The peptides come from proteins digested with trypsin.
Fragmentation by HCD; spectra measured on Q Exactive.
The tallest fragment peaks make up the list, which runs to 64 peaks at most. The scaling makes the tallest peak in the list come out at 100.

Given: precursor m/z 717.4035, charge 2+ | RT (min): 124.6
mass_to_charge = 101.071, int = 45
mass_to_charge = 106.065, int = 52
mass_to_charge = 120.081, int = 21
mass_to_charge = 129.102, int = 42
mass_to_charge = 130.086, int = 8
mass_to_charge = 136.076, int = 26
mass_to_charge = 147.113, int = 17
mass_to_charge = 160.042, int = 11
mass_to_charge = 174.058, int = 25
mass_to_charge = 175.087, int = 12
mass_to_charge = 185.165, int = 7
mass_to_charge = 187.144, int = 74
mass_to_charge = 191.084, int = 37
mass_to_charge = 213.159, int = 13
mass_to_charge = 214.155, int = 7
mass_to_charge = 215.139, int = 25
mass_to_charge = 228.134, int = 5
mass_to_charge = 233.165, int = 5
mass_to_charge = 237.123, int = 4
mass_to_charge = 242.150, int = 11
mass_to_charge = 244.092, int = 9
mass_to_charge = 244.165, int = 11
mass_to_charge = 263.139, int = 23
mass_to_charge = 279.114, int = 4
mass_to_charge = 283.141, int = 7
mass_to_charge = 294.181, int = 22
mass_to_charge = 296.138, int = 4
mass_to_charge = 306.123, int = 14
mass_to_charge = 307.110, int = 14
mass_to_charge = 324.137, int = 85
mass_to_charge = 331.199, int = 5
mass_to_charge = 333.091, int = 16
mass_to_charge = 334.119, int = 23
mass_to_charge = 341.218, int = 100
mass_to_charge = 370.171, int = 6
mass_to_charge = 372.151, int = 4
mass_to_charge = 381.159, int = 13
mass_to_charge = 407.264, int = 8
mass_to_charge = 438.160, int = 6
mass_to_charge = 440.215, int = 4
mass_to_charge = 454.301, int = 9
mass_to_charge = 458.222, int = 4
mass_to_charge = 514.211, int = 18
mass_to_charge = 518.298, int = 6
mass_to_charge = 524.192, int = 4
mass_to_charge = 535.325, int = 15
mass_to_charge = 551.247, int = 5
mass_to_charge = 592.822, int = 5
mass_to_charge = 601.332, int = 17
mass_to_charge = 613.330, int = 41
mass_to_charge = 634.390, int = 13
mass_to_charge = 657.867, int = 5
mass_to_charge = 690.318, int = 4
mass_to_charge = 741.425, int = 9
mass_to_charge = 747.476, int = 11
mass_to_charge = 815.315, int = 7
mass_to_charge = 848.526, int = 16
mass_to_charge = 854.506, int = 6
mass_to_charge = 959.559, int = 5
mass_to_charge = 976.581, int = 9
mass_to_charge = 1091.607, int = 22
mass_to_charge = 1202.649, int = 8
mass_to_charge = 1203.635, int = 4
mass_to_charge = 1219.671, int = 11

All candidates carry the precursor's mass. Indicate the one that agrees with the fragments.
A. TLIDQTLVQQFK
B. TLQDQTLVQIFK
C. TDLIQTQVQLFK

B, sequence TLQDQTLVQIFK.

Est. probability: 0.99
Fragment annotation: y1+ = 147.11, y2+ = 294.18, y3+ = 407.26, y4+ = 535.33, y5+ = 634.39, y6+ = 747.48, y7+ = 848.53, y8+ = 976.58, y9+ = 1091.61, y10+ = 1219.67, b2+ = 215.14, b4+ = 458.22, y1-H2O+ = 129.10, y1-NH3+ = 130.09, y4-NH3+ = 518.30, y8-NH3+ = 959.56, y10-NH3+ = 1202.65, y10-H2O++ = 601.33, y11-H2O++ = 657.87, b4-H2O+ = 440.22, a2+ = 187.14, internal LVQ = 341.22, internal QDQ = 372.15, internal LVQI = 454.30, immonium Q = 101.07, immonium F = 120.08